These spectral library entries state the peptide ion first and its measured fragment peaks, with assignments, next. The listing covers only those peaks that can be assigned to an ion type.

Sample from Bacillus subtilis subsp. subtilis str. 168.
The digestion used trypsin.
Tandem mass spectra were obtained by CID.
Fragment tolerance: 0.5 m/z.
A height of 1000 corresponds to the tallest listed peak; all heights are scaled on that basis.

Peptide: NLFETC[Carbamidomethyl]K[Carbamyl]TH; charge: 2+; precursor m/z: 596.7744
(200.01, 162) [a2]
(228.12, 137) [b2]
(357.22, 28) [b3-H2O]
(375.17, 309) [b3]
(428.18, 45) [y3]
(474.43, 120) [y7-H2O++]
(483.19, 224) [y7++]
(504.22, 168) [b4]
(505.41, 23) [b4 13C]
(587.66, 1000) [prec-H2O++]
(672.30, 42) [y5-NH3]
(689.30, 404) [y5]
(747.28, 28) [b6-H2O]
(800.30, 61) [y6-H2O]
(801.41, 62) [y6-NH3]
(818.34, 556) [y6]
(947.36, 66) [y7-H2O]
(948.44, 152) [y7-NH3]
(965.45, 877) [y7]
(966.39, 23) [y7 13C]
(1037.44, 46) [b8]
Reliability: 90%

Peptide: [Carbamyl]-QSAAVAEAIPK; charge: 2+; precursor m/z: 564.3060
(226.12, 26) [y2-H2O]
(244.10, 266) [y2]
(312.03, 32) [b3-H2O]
(330.11, 36) [b3]
(357.21, 194) [y3]
(401.20, 69) [b4]
(428.27, 32) [y4]
(500.18, 130) [b5]
(555.13, 1000) [prec-H2O++]
(628.46, 190) [y6]
(700.27, 34) [b7]
(727.40, 164) [y7]
(754.36, 46) [b8-NH3]
(771.37, 268) [b8]
(772.45, 37) [b8 13C]
(798.44, 87) [y8]
(866.41, 112) [b9-H2O]
(884.43, 449) [b9]
(956.46, 224) [y10]
Reliability: 90%

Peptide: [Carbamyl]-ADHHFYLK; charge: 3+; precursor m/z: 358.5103
(129.08, 80) [y1-H2O]
(252.77, 174) [b4++]
(285.72, 222) [y4++]
(352.74, 547) [prec-H2O+++]
(422.95, 438) [y6++]
(464.34, 184) [b7++]
(480.36, 1000) [y7++]
(504.22, 118) [b4]
(505.17, 46) [b4 13C]
(570.42, 109) [y4]
Reliability: 85%